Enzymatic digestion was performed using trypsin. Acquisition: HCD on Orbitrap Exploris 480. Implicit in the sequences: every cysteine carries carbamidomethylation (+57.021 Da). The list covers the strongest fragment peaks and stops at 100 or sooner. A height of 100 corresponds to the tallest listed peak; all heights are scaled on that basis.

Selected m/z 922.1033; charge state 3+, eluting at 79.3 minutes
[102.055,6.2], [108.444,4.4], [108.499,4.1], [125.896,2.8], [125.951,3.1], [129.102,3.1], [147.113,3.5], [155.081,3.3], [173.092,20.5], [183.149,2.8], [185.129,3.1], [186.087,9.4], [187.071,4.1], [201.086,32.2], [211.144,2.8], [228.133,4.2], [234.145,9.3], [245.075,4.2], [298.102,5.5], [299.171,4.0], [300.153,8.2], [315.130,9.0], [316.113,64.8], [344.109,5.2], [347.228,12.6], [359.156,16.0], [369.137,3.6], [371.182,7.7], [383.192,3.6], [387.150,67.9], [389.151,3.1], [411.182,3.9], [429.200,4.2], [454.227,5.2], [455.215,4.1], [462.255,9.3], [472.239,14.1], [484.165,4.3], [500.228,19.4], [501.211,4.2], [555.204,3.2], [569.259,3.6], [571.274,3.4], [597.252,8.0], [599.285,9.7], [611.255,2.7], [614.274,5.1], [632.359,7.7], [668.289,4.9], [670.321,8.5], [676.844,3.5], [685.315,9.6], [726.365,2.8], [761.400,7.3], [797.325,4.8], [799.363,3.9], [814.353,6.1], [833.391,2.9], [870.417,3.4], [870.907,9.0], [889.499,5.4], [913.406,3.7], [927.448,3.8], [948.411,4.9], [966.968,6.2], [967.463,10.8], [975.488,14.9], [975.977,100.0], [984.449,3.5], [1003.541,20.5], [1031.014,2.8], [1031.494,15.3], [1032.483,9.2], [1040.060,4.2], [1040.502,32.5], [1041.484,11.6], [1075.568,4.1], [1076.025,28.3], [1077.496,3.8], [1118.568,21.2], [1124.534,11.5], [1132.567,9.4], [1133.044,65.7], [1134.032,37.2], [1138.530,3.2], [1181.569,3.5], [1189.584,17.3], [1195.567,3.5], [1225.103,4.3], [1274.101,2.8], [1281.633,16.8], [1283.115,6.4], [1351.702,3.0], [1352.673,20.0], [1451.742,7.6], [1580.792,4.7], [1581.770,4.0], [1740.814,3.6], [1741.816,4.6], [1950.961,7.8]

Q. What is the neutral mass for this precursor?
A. 2763.288 Da. Working: subtract the proton mass 1.00728 from the m/z, then multiply by 3.

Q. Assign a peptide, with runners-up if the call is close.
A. {"AEDAINAEPLCEVAYN[Deamidated]NKEGIDLSK": "98%"}

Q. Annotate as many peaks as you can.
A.
147.113	y1
234.145	y2
347.228	y3
462.255	y4
632.359	y6
761.400	y7
889.499	y8
1003.541	y9
1118.568	y10
1281.633	y11
1352.673	y12
676.844	y12(2+)
1451.742	y13
726.365	y13(2+)
1580.792	y14
1740.814	y15
870.907	y15(2+)
927.448	y16(2+)
1950.961	y17
975.977	y17(2+)
1040.502	y18(2+)
1076.025	y19(2+)
1133.044	y20(2+)
1189.584	y21(2+)
1225.103	y22(2+)
201.086	b2
316.113	b3
387.150	b4
500.228	b5
614.274	b6
685.315	b7
814.353	b8
129.102	y1-H2O
966.968	y17-H2O(2+)
967.463	y17-NH3(2+)
1031.494	y18-H2O(2+)
1124.534	y20-NH3(2+)
1274.101	y23-NH3(2+)
298.102	b3-H2O
369.137	b4-H2O
597.252	b6-NH3
668.289	b7-NH3
797.325	b8-NH3
173.092	a2
359.156	a4
472.239	a5
183.149	int PL-CO
185.129	int AI
186.087	int NA
187.071	int DA
211.144	int PL
228.133	int IN
245.075	int ED
299.171	int AIN
300.153	int DAI
315.130	int NAE
389.151	int CEV
429.200	int EDAI
599.285	int PLCEV
670.321	int PLCEVA
102.055	imm(E)
1741.816	y15+i

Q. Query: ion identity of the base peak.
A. The signal at m/z 975.977 is annotated y17(2+): the last 17 residues (PLCEVAYNNKEGIDLSK), charge 2+.

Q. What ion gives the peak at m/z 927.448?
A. Ion: y16(2+). m/z: 927.448. Corresponds to the last 16 residues (LCEVAYNNKEGIDLSK), charge 2+.

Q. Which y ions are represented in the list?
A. y1, y2, y3, y4, y6, y7, y8, y9, y10, y11, y12, y13, y14, y15, y16, y17, y18, y19, y20, y21 and y22.